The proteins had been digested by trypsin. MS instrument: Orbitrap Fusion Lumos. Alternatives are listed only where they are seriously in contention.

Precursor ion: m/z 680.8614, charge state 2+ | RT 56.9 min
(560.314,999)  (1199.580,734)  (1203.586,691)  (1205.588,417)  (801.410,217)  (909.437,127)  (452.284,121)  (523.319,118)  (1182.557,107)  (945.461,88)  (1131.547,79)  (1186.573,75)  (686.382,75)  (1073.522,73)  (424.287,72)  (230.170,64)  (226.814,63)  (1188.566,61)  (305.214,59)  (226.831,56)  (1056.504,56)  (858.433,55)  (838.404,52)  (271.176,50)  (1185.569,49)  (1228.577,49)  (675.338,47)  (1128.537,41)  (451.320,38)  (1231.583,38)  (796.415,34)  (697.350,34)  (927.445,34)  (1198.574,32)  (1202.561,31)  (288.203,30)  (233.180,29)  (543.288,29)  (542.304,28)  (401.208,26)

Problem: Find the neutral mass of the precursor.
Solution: A neutral mass of 1359.708 Da follows from (m/z − 1.00728) × 2.

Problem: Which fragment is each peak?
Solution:
288.203,y2
560.314,y5
675.338,y6
838.404,y7
909.437,y8
452.284,b1
523.319,b2
686.382,b3
801.410,b4
858.433,b5
945.461,b6
1073.522,b7
271.176,y2-NH3
542.304,y5-H2O
543.288,y5-NH3
927.445,b6-H2O
1056.504,b7-NH3
424.287,a1
305.214,whole tag

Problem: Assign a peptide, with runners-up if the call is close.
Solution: [TMTpro]-FAYDGSQLR
How sure: 0.99

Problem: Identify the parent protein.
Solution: DUF366 domain-containing protein (Bd2230, Q6MKZ6), residues 12 to 20.